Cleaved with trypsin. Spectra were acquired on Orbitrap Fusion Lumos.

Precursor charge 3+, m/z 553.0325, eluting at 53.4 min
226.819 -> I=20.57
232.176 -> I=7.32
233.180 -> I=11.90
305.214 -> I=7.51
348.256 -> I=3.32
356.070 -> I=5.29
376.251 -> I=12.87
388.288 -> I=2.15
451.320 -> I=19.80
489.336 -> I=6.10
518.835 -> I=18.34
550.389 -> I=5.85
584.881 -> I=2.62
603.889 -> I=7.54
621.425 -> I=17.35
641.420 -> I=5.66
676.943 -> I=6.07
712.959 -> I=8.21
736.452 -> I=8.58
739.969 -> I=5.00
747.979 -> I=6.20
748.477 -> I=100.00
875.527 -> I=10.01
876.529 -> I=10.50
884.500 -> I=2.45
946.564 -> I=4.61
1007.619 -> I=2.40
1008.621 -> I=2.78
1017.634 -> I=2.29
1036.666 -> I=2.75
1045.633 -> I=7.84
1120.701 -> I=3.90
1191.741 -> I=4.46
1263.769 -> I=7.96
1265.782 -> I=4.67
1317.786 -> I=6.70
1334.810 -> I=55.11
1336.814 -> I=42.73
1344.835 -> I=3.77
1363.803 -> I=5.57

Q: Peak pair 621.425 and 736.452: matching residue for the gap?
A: The residue matching the gap of 115.027 is aspartate (D), residue mass 115.027.

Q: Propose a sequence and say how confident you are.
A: (+304.21)-ALK(+304.21)DAVK(+304.21) (prob. 0.99)

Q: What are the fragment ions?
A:
y1 451.320
y2 550.389
y3 621.425
y4 736.452
y5^2+ 584.881
y6^2+ 641.420
b1 376.251
b2 489.336
b4 1036.666
b4^2+ 518.835
b6^2+ 603.889
a1 348.256
tag ion 305.214

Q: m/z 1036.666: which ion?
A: The peak at m/z 1036.666 is b4: the first 4 residues (ALKD), charge 1+.